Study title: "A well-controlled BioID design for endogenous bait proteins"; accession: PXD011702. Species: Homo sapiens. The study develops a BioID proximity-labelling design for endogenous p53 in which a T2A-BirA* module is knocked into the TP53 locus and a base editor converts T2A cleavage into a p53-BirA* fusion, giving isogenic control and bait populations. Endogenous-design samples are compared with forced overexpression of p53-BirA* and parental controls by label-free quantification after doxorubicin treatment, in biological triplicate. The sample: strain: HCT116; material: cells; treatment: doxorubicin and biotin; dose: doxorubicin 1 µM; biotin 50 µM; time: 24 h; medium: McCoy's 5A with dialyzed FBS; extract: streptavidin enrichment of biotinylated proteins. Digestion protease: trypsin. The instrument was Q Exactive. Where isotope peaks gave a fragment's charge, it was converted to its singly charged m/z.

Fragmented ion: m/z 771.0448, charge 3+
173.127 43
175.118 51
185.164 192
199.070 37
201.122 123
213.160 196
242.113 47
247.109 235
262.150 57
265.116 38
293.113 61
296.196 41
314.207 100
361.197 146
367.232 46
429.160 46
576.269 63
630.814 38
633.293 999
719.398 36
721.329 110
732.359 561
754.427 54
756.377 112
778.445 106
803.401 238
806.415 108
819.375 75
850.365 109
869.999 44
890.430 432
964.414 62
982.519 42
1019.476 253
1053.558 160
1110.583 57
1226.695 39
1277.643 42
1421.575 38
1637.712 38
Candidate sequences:
1. VTFHGVLLDAFFNESSADWR, very likely, 90%
PTMs: none
Chemical formula: C107H151N27O31
Explained intensity: 17%
Bonds covered: 9 of 19
From protein: Fatty acid synthase (FASN, P49327)
Protein positions: 1789-1808
Species: Homo sapiens
Measured neutral mass: 2310.113 Da
Order not fixed by the main ion series: V1-T2, F3-L7, L8-D9, S15-D18
Explained peaks: {"a2": 173.127, "y1": 175.118, "b2": 201.122, "y2": 361.197, "y6": 721.329, "b7": 754.427, "y7": 850.365, "y8": 964.414, "b9": 982.519, "b10": 1053.558}